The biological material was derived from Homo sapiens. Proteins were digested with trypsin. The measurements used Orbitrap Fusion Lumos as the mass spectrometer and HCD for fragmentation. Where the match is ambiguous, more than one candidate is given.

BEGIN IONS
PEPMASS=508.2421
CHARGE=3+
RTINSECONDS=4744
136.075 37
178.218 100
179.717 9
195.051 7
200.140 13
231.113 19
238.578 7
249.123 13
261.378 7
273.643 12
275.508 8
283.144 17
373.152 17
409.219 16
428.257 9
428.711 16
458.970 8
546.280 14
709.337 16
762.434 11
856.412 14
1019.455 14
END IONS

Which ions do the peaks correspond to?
[(409.219, "y3 +FSR"), (546.280, "y4 +H"), (273.643, "y4^2"), (709.337, "y5 +Y"), (856.412, "y6 +F"), (428.711, "y6^2"), (373.152, "b3-H2O"), (249.123, "a2"), (136.075, "imm(Y)")]

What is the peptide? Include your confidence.
#1 EFNLYFYHFSR | almost certain, 99%

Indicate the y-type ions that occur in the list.
y3, y4, y5 and y6.